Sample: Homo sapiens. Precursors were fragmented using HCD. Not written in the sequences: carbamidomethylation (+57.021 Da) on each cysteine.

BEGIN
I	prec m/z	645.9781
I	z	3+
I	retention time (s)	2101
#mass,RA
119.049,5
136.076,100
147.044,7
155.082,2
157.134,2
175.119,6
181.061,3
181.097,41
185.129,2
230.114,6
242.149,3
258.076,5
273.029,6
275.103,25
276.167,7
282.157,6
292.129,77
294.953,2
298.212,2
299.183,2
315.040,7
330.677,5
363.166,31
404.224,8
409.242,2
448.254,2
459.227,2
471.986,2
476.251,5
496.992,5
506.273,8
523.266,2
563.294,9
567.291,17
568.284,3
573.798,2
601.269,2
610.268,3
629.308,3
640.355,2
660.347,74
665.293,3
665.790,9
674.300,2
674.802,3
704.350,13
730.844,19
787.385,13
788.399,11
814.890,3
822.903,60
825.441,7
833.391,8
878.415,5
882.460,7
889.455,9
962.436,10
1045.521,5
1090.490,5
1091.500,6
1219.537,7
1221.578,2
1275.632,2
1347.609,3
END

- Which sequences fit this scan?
  YQALLQEQEEHYQTR, 99%

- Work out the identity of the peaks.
  136.076 Imm-Y, 157.134 int AL-CO, 175.119 y1, 185.129 int AL, 230.114 int QT, 242.149 int LQ, 275.103 b2-NH3, 276.167 y2, 292.129 b2, 298.212 int ALL, 363.166 b3, 404.224 y3, 448.254 a4, 459.227 b4-NH3, 476.251 b4, 567.291 y4, 601.269 y9-H2O^2, 610.268 y9^2, 665.293 y10-H2O^2, 665.790 y10-NH3^2, 674.300 y10^2, 674.802 y10^2 iso1, 704.350 y5, 730.844 y11^2, 787.385 y12^2, 822.903 y13^2, 833.391 y6, 878.415 y14-NH3^2, 962.436 y7, 1090.490 y8, 1091.500 y8 iso1, 1219.537 y9

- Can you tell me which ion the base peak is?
  What appears at m/z 136.076 is Imm-Y, namely the immonium ion of tyrosine.

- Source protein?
  Chondroitin sulfate N-acetylgalactosaminyltransferase 2 (CSGALNACT2, Q8N6G5), residues 57 to 71.

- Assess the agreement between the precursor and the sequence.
  The computed m/z is 645.9780; the error is therefore +0.1 ppm.

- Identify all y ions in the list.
  y1, y2, y3, y4, y5, y6, y7, y8, y9, y10, y11, y12 and y13.